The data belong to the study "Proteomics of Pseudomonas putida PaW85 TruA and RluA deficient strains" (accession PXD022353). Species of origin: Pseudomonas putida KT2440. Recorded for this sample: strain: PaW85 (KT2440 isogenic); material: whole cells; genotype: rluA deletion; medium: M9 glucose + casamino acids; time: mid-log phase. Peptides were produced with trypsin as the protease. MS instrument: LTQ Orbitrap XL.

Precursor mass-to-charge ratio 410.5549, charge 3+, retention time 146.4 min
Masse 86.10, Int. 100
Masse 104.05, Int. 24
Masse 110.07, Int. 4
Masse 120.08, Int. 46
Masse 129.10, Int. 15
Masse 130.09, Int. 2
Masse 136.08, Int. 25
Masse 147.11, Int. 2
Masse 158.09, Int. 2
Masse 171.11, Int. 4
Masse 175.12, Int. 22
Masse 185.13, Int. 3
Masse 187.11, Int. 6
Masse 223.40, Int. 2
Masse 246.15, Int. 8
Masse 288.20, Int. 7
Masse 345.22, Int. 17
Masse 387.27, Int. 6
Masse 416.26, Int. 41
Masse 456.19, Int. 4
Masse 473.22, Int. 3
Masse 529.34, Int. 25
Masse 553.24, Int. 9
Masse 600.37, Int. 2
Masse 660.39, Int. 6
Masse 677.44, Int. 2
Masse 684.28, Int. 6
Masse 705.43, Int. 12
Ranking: {"MGNIGPMLAVAR": "99%"}
Modified residues: none | Elemental formula: C52H92N16O14S2 | Calculated monoisotopic mass: 1228.6420 Da | Precursor mass error: +0.7 ppm | Share of listed intensity explained: 68% | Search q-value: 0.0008 | From protein: Probable malate:quinone oxidoreductase 1 (mqo1, Q88PU7) | Location: 340-351 | Taxon: Pseudomonas putida | Measured neutral mass: 1228.643 Da
Peak labels: immonium L/I = 86.10; immonium M = 104.05; y1-NH3 = 158.09; int IG = 171.11; y1 = 175.12; int LA = 185.13; y2 = 246.15; y3 = 345.22; y4 = 416.26; b5-NH3 = 456.19; b5 = 473.22; y5 = 529.34; b6-NH3 = 553.24; y6 = 660.39; b7-NH3 = 684.28